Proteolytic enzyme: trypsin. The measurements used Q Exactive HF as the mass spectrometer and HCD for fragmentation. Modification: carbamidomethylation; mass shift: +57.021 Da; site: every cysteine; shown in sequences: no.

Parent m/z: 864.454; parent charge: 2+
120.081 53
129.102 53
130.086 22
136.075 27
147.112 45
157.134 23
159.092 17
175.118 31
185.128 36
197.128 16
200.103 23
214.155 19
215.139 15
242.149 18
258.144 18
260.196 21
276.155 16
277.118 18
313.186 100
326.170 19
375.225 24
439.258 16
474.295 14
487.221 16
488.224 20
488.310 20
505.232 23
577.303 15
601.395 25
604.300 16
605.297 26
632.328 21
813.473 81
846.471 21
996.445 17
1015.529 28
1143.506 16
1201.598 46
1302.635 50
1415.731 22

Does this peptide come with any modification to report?
None.

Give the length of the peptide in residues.
A total of 16 residues.

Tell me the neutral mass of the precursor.
With 1.00728 as the proton mass, (m/z − 1.00728) × 2 = 1726.893 Da.

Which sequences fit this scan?
LAQLTGESDPDLLVEK 0.99

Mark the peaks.
147.112 -> y1, 276.155 -> y2, 375.225 -> y3, 488.310 -> y4, 601.395 -> y5, 813.473 -> y7, 1015.529 -> y9, 1201.598 -> y11, 1302.635 -> y12, 1415.731 -> y13, 185.128 -> b2, 313.186 -> b3, 129.102 -> y1-H2O, 130.086 -> y1-NH3, 258.144 -> y2-H2O, 157.134 -> a2, 197.128 -> internal LT-H2O, 200.103 -> internal AQ, 214.155 -> internal QL-CO, 215.139 -> internal LT, 242.149 -> internal QL, 326.170 -> internal PDL, 439.258 -> internal PDLL

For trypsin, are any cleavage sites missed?
The peptide contains none.